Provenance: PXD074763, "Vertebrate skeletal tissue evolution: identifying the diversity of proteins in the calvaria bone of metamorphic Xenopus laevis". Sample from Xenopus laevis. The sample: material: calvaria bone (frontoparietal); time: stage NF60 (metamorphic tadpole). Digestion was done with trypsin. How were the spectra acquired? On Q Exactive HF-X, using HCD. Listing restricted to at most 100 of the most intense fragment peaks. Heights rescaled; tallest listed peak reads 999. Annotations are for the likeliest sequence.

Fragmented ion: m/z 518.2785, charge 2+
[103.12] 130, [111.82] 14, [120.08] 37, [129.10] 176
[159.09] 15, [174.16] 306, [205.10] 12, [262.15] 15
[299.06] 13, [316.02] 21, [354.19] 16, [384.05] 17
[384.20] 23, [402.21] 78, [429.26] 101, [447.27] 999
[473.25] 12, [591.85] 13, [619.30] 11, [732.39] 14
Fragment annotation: [(262.15, "y2 +SR"), (619.30, "y5 +LED"), (732.39, "y6 +L"), (205.10, "b2 +GF"), (120.08, "imm F")]
Proposed peptides:
- GFVLLEDSR (0.90)
Modifications: none
Theoretical neutral mass: 1034.5397 Da
Precursor mass error: +2.7 ppm
Matched intensity: 4%
Bond coverage: 4 of 8
Protein: MBL associated serine protease 2 S homeolog isoform X1 (masp2.S, A0A1L8FF99)
Location: 332-340
Protein's organism: Xenopus laevis
Precursor neutral mass: 1034.542 Da
Residues whose order the peaks leave open: G1-F2, L5-D7, S8-R9